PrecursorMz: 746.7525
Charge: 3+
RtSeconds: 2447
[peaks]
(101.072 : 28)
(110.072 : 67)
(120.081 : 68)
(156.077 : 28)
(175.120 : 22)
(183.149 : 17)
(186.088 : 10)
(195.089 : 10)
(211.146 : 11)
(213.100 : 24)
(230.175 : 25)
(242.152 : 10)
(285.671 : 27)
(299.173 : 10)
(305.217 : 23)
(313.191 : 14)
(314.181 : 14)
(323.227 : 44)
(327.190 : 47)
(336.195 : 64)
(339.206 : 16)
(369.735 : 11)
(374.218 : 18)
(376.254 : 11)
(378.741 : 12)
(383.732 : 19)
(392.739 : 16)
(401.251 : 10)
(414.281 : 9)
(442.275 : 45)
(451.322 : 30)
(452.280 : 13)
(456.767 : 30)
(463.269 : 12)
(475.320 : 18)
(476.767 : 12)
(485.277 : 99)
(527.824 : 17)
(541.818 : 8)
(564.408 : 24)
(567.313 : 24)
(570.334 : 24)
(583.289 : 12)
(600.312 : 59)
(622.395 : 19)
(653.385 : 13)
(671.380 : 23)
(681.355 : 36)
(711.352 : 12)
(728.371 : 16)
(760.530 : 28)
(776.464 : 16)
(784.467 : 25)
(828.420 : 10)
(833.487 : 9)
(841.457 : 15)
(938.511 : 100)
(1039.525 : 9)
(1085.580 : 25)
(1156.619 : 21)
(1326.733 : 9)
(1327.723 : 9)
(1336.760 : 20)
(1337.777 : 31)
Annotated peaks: 175.120 = y1+; 374.218 = y3+; 600.312 = y5+; 728.371 = y6+; 841.457 = y7+; 938.511 = y8+; 1085.580 = y9+; 1156.619 = y10+; 1326.733 = y12+; 442.275 = b1+; 570.334 = b2+; 285.671 = b2++; 671.380 = b3+; 336.195 = b3++; 784.467 = b4+; 392.739 = b4++; 456.767 = b5++; 485.277 = b6++; 541.818 = b7++; 583.289 = y5-NH3+; 711.352 = y6-NH3+; 327.190 = b3-H2O++; 383.732 = b4-H2O++; 476.767 = b6-NH3++; 414.281 = a1+; 183.149 = PL-CO internal; 186.088 = QG internal; 211.146 = PL internal; 242.152 = LQ internal; 299.173 = LQG internal; 339.206 = PLQ internal; 101.072 = immonium Q; 110.072 = immonium H; 120.081 = immonium F; 305.217 = whole tag
Leading candidate: [+304.2071]-HQTLQGLAFPLQPEAQR (prob. 0.99)
Monoisotopic mass: 2237.2241 Da; Mass error: +5.1 ppm; Bonds covered: 14 of 16; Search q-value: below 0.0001; Protein: Twinfilin-2 (Twf2, Q9Z0P5); Neutral mass: 2237.236 Da; Residues the ladder does not order: P13-E14, A15-Q16

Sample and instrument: Organism(s): Mus musculus. Sample conditions: material: medial prefrontal cortex. Proteins were proteolysed with trypsin. Instrument for these spectra: Orbitrap Fusion Lumos.